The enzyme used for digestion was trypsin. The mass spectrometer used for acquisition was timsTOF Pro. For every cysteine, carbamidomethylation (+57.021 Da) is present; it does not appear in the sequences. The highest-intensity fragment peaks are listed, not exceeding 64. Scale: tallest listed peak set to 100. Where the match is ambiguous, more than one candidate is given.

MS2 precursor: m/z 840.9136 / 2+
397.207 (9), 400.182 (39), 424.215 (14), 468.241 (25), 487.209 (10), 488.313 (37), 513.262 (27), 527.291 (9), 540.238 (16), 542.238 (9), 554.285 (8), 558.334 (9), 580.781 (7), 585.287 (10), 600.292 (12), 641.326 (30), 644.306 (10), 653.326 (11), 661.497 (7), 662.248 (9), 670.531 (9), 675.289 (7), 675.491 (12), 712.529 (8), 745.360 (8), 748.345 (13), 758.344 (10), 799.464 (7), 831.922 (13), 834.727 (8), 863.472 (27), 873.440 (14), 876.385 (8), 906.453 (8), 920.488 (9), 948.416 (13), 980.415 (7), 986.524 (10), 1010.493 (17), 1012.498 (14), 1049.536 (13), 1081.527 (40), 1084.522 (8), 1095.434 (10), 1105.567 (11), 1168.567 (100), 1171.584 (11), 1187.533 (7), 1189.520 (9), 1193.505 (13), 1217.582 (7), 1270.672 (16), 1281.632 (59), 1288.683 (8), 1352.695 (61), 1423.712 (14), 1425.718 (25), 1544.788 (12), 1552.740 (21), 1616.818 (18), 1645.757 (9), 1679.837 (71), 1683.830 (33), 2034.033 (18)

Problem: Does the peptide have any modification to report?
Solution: Yes, the following: oxidation on M9 and oxidation on M11.

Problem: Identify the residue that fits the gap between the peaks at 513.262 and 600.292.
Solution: The residue matching the gap of 87.030 is serine (S), residue mass 87.032.

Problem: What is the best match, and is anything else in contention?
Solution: GAEAALSAM(+15.99)EM(+15.99)VSLLR, 0.99

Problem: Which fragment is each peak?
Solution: {"b5": 400.182, "y4": 488.313, "b6": 513.262, "b7": 600.292, "y11^2": 641.326, "b8-H2O": 653.326, "y7-CH4SO": 799.464, "y7": 863.472, "y8": 1010.493, "y9": 1081.527, "y10": 1168.567, "b12": 1193.505, "y11": 1281.632, "y12-CH4SO": 1288.683, "y12": 1352.695, "y13": 1423.712, "y14": 1552.740}